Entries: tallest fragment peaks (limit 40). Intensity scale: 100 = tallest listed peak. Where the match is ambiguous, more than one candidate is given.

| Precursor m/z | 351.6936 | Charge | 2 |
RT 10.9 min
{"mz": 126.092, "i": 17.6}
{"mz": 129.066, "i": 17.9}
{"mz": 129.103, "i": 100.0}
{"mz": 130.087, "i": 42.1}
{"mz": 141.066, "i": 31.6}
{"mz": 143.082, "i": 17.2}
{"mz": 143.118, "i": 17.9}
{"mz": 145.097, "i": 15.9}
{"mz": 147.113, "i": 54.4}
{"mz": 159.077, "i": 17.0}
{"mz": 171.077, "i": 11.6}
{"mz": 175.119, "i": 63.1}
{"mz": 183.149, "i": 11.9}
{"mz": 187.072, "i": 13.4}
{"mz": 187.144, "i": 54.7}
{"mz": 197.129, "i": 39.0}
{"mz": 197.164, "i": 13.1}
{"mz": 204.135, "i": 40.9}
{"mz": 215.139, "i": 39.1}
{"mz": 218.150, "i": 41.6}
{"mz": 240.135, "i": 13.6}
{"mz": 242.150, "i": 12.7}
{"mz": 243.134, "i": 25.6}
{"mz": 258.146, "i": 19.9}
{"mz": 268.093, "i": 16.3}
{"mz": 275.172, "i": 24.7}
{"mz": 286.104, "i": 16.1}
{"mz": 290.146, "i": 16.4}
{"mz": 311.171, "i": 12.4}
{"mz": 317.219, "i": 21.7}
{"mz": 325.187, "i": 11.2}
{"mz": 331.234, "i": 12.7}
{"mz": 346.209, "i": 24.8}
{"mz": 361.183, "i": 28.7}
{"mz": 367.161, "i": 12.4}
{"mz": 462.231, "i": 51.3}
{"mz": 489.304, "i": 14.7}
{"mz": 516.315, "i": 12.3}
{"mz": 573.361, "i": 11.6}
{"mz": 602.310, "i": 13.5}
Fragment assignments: y1 +K (147.113); y2 +G (204.135); y3 +A (275.172); y4 +A (346.209); y6 +GL (516.315); b2 +AD (187.072); y1-H2O (129.103); y1-NH3 (130.087); y3-NH3 (258.146); a2 (159.077); internal GLA (242.150)
Shortlist:
1. ADGLAAGK (confidence 98%)
Formula: C29H51N9O11
Calculated mass: 701.3708 Da
Backbone bonds with an ion: 5 of 7
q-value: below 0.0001
Observed mass: 701.373 Da

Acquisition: Source species: Moorella thermoacetica ATCC 39073. Sample conditions: strain: ATCC 39073. Digestion: trypsin. Instrument: Orbitrap Fusion Lumos (fragmentation by HCD).